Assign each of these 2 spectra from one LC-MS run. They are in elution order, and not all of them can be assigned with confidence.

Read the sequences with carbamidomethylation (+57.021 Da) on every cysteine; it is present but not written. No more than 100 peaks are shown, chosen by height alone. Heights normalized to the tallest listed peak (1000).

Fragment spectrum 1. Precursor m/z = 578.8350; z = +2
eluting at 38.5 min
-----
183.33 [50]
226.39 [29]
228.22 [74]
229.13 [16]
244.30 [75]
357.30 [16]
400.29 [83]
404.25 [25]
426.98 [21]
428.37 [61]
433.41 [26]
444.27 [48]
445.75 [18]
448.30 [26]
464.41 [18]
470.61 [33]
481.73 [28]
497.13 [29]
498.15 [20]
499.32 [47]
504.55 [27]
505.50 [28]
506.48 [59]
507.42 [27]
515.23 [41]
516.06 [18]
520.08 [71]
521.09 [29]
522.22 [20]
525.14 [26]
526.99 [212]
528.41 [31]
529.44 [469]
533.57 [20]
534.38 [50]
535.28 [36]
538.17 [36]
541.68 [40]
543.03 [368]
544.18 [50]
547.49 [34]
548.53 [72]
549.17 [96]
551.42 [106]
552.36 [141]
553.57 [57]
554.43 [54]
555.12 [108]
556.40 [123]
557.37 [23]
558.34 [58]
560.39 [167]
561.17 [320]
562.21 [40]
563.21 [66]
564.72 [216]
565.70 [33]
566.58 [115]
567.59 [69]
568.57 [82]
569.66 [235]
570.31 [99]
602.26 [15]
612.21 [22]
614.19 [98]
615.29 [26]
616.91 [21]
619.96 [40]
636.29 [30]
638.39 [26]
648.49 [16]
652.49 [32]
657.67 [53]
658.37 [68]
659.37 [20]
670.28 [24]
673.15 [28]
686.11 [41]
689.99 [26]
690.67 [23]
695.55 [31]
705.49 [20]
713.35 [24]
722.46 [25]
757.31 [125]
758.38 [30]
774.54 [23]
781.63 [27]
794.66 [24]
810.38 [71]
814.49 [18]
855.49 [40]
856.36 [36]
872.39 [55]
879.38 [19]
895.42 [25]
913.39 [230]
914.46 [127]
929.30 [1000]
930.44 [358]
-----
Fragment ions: b4 (400.29); y4 (444.27); b5 (499.32); y10^2+ (529.44); y5 (543.03); y5 13C (544.18); p-18^2+ (569.66); b6 (614.19); b6 13C (615.29); y6 (658.37); y6 13C (659.37); b7 (713.35); y7 (757.31); y7 13C (758.38); y8 (872.39); b9-18 (895.42); b9 (913.39); b9 13C (914.46); y9 (929.30); y9 13C (930.44)
Plausible peptides:
- VKGDVDVTVPK (0.25)
- VKGDVDVSLPK (0.15)
- other (0.60)

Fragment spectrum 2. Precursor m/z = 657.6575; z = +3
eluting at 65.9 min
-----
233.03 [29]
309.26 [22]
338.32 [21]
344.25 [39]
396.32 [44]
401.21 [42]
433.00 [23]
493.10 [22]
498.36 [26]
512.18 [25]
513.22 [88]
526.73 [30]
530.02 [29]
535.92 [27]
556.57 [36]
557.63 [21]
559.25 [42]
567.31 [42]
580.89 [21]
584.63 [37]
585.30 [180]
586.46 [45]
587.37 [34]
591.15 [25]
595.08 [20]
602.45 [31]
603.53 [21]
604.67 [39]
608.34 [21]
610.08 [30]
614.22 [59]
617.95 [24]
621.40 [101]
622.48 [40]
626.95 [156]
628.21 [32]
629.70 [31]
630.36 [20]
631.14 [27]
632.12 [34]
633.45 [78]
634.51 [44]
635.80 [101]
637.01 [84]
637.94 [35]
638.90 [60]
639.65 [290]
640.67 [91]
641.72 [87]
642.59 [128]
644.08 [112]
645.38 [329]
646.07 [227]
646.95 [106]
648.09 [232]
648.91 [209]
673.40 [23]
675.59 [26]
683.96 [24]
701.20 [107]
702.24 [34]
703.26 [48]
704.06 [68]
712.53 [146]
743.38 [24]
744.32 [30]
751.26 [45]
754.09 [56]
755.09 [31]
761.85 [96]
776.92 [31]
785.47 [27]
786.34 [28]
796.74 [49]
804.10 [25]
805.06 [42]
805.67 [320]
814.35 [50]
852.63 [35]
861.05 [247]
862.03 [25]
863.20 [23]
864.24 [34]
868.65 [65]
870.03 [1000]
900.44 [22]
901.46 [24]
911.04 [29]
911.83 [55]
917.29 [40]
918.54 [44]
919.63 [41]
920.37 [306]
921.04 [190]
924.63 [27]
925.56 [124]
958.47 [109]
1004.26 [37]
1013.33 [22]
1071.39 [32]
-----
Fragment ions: b2 (233.03); y3 (401.21); b12-18^2+ (626.95); b12^2+ (635.80); y5 (701.20); y5 13C (702.24); y12^2+ (712.53); y13^2+ (761.85); y14^2+ (805.67); y15-18^2+ (861.05); y15^2+ (870.03); b8 (900.44); y7 (901.46); y16^2+ (920.37); y8 (958.47)
Plausible peptides:
- MTESVQSHIGSLNWGYR(+6.02) (0.99)
Chemical formula: C79[13C]6H129N25O27S
Theoretical neutral mass: 1969.9412 Da
Mass error: +4.8 ppm
Share of listed intensity explained: 35%
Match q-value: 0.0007
Organism: Mus musculus

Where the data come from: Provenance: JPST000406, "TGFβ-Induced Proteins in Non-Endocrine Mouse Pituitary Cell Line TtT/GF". The biological material was derived from Mus musculus. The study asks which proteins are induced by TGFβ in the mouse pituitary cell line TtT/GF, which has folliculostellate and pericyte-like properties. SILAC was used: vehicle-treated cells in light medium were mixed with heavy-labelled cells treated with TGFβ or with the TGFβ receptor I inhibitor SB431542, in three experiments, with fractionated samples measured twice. Sample conditions: strain: TtT/GF; material: cultured cells; silac mix: vehicle (light) and SB431542 TGFβ receptor I inhibitor (heavy); fraction: fraction 14. Digestion protease: trypsin. Instrument for these spectra: LTQ Orbitrap. MS2 resolution: low (0.5 m/z tolerance).